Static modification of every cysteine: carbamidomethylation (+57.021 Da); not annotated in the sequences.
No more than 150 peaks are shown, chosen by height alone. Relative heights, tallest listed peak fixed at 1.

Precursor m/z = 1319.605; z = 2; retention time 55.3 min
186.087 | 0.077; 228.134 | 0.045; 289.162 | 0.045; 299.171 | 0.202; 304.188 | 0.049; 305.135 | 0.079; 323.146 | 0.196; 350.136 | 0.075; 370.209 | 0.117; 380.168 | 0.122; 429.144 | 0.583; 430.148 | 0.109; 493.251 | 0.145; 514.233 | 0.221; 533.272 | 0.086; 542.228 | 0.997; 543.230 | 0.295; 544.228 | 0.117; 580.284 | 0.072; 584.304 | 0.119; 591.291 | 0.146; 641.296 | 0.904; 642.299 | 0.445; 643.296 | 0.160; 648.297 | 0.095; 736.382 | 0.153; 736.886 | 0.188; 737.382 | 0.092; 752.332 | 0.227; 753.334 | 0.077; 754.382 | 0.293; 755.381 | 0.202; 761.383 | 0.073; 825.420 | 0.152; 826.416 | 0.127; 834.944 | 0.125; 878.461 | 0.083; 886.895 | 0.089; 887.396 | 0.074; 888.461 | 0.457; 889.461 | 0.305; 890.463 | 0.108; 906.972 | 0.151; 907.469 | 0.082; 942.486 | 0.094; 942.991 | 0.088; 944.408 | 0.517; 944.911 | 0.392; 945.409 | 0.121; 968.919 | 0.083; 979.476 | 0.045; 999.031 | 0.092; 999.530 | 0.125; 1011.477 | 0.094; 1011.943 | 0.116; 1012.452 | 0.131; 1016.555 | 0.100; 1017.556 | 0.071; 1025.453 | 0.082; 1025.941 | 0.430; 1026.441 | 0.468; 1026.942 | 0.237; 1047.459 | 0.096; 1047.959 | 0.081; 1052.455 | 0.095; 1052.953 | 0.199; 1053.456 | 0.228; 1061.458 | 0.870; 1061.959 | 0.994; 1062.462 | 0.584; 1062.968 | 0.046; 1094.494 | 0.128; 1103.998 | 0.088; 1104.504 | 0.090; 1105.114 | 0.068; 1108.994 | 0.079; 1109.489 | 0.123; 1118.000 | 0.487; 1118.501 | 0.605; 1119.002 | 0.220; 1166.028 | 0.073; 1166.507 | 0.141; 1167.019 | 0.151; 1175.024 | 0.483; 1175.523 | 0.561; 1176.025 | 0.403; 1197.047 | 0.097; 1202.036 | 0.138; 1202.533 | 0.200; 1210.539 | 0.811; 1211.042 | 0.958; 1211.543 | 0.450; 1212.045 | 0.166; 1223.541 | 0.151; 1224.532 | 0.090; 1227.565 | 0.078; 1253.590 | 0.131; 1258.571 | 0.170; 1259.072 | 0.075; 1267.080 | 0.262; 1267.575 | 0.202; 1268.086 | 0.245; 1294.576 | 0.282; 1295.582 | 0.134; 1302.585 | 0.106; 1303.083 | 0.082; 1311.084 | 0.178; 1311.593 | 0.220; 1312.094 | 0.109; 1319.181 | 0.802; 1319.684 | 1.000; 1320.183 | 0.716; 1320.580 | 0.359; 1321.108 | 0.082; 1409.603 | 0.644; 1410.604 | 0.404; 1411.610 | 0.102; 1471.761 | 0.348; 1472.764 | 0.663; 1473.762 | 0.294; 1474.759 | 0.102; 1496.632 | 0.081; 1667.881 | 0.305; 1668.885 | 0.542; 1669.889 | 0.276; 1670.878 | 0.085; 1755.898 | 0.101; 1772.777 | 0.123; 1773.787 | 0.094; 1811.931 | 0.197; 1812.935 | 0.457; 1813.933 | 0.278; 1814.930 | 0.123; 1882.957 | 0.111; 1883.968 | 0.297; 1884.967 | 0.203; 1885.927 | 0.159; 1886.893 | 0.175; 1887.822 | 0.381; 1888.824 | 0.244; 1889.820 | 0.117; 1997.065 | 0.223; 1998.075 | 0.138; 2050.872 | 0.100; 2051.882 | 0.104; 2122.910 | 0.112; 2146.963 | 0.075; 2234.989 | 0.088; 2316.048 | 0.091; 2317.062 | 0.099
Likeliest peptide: ANHGLSGDARDEAN[Deamidated]SYLDYAINALS (very strong)
PTMs: deamidation on N14 | Chemical formula: C111H168N32O43 | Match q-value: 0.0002 | Organism: Synechocystis sp. | Order taken from the database: A1-N2, G7-D8, A9-R10, Y16-L17
Annotated peaks: 186.087: b2+ | 228.134: IN internal | 299.171: AIN internal | 305.135: b3-H2O+ | 323.146: b3+ | 350.136: DYA internal | 370.209: AINA internal | 380.168: b4+ | 493.251: b5+ | 580.284: b6+ | 752.332: b8+ | 753.334: b8+ isotope | 886.895: b17++ | 887.396: b17++ isotope | 944.408: b18++ | 944.911: b18++ isotope | 945.409: b18++ 2nd isotope | 979.476: b10+ | 1025.941: b19++ | 1026.441: b19++ isotope | 1026.942: b19++ 2nd isotope | 1052.455: b20-H2O++ | 1052.953: b20-NH3++ | 1053.456: b20-NH3++ isotope | 1061.458: b20++ | 1061.959: b20++ isotope | 1062.462: b20++ 2nd isotope | 1062.968: b20++ 3rd isotope | 1094.494: b11+ | 1108.994: b21-H2O++ | 1109.489: b21-NH3++ | 1118.000: b21++ | 1118.501: b21++ isotope | 1119.002: b21++ 2nd isotope | 1166.028: b22-H2O++ | 1166.507: b22-NH3++ | 1175.024: b22++ | 1175.523: b22++ isotope | 1176.025: b22++ 2nd isotope | 1202.036: b23-NH3++ | 1202.533: b23-NH3++ isotope | 1210.539: b23++ | 1211.042: b23++ isotope | 1211.543: b23++ 2nd isotope | 1212.045: b23++ 3rd isotope | 1223.541: b12+ | 1258.571: b24-NH3++ | 1259.072: b24-NH3++ isotope | 1267.080: b24++ | 1267.575: b24++ isotope | 1268.086: b24++ 2nd isotope | 1294.576: b13+ | 1295.582: b13+ isotope | 1311.084: p-NH3++ | 1311.593: p-NH3++ isotope | 1312.094: p-NH3++ 2nd isotope | 1409.603: b14+ | 1410.604: b14+ isotope | 1411.610: b14+ 2nd isotope | 1496.632: b15+ | 1772.777: b17+ | 1773.787: b17+ isotope | 1886.893: y17+ | 1887.822: b18+ | 1888.824: b18+ isotope | 1889.820: b18+ 2nd isotope | 2050.872: b19+ | 2051.882: b19+ isotope | 2234.989: b21+ | 2316.048: y22+ | 2317.062: y22+ isotope

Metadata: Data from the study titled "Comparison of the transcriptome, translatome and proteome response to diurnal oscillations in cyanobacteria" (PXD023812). The sample analysed here came from Synechocystis sp. PCC 6803 substr. GT-I. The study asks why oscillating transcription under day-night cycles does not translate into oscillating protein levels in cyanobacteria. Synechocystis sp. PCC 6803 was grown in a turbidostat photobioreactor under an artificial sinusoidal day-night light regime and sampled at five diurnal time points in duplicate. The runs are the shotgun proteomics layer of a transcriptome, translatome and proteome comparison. Experimental condition: strain: PCC 6803 substrain GT-I; material: cells; medium: BG-11; setting: turbidostat photobioreactor, artificial day-night light regime, 7% CO2. Protease for the digest: trypsin. Note that the data were acquired on Q Exactive HF with HCD fragmentation.